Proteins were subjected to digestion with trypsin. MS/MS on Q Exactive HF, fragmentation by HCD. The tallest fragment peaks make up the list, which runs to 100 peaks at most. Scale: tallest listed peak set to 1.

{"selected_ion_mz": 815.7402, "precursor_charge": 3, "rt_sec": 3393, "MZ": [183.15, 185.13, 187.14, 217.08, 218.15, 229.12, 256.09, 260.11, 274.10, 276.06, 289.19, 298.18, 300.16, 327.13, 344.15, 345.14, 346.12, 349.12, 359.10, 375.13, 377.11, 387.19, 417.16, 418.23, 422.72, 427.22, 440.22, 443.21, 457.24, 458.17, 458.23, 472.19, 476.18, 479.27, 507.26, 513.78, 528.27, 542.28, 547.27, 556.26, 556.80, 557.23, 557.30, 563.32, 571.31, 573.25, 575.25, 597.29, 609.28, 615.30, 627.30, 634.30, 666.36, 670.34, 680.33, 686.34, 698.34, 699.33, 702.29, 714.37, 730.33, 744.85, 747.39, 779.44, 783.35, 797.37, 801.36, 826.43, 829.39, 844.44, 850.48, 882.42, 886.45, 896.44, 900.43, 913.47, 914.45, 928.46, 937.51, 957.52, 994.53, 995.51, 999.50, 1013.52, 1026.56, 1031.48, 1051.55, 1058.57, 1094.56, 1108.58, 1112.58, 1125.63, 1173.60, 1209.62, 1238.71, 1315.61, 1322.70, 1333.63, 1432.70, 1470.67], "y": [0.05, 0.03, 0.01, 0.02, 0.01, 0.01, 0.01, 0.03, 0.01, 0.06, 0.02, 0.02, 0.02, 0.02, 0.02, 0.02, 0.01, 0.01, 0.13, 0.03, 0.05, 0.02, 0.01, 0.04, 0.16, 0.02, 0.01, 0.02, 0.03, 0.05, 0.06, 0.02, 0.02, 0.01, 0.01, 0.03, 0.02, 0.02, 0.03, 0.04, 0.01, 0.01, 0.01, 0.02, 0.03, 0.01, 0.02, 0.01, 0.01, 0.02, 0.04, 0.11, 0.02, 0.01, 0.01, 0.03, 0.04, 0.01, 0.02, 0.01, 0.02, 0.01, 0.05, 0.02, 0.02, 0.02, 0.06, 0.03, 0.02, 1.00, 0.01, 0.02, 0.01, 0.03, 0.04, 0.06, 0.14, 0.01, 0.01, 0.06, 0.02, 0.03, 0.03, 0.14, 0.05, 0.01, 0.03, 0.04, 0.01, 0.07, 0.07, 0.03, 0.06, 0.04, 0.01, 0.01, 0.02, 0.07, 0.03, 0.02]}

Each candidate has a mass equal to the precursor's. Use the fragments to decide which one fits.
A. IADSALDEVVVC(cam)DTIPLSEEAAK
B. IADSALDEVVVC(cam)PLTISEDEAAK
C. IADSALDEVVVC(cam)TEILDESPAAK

Best fit: A

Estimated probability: 99%
Labelled peaks: 185.13 b2, 217.08 int. DT, 218.15 y2, 229.12 int. LD, 256.09 int. ADS-H2O, 260.11 int. VC(cam), 274.10 int. ADS, 276.06 int. C(cam)D, 289.19 y3, 298.18 int. PLS, 300.16 b3, 344.15 int. DEV, 345.14 int. ADSA, 346.12 int. SEE, 359.10 int. C(cam)DT-H2O, 375.13 int. VC(cam)D, 377.11 int. C(cam)DT, 387.19 b4, 417.16 int. SEEA, 418.23 y4, 422.72 y8++, 427.22 int. DTIP, 440.22 b5-H2O, 443.21 int. DEVV, 458.23 b5, 476.18 int. VC(cam)DT, 479.27 y9++, 547.27 y5, 556.26 int. PLSEE, 571.31 b6, 627.30 int. PLSEEA, 634.30 y6, 686.34 b7, 747.39 y7, 797.37 b8-H2O, 826.43 y8-H2O, 844.44 y8, 886.45 a9, 896.44 b9-H2O, 914.45 b9, 957.52 y9, 995.51 b10-H2O, 1013.52 b10, 1058.57 y10, 1094.56 b11-H2O, 1112.58 b11, 1173.60 y11, 1333.63 y12, 1432.70 y13, 1470.67 b14-H2O
Probably mixed in: VGRTEDIAAIVLTGGGSALYSGAIR (3+, m/z 816.45): 666.36 y6, 779.44 y7, 850.48 y8, 913.47 b9, 937.51 y9, 994.53 y10, 1026.56 b10, 1051.55 y11, 1108.58 y12, 1125.63 b11, 1209.62 y13, 1238.71 b12, 1322.70 y14